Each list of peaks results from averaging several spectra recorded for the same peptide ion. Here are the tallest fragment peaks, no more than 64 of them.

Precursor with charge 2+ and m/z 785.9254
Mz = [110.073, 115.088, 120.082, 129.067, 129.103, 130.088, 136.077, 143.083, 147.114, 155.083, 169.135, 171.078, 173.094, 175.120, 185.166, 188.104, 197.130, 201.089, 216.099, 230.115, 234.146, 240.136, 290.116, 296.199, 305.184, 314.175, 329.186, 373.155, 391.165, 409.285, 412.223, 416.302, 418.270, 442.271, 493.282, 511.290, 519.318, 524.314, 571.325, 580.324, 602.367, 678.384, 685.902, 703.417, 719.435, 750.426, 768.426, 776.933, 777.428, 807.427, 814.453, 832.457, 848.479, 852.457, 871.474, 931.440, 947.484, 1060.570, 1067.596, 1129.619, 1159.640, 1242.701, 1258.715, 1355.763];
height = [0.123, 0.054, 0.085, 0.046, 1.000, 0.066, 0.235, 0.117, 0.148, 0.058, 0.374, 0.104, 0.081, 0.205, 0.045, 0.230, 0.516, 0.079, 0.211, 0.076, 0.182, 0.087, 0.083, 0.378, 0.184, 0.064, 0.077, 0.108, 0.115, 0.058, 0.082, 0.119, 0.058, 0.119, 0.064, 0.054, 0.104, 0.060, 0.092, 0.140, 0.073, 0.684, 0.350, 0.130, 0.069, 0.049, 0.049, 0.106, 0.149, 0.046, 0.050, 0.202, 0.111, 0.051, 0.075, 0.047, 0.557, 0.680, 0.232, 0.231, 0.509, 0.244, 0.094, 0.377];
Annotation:
175.12	y1+ +R
416.30	y3+ +IK
602.37	y5+ +AD
703.42	y6+ +T
832.46	y7+ +E
947.48	y8+ +D
1060.57	y9+ +I
1159.64	y10+ +V
580.32	y10++
1258.72	y11+ +V
1355.76	y12+ +P
678.38	y12++
216.10	b2+ +NT
412.22	b4+ +PV
511.29	b5+ +V
814.45	y7-H2O+
493.28	b5-H2O+
188.10	a2+
776.93	parent-H2O++
155.08	TA-H2O internal
169.14	PV-CO internal
173.09	TA internal
197.13	PV internal
296.20	PVV internal
409.29	PVVI internal
524.31	PVVID internal
777.43	parent-H2O++ isotope
Ranked matches:
1. NTPVVIDETADIKR	99%
Calculated mass: 1569.8362 Da | Matched intensity: 55% | Protein: Bifunctional aldehyde-alcohol dehydrogenase AdhE (adhE, P0A9Q7) | Location: 216-229 | Species: Escherichia coli

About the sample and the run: Material from Escherichia coli was analysed. Precursor fragmentation: HCD.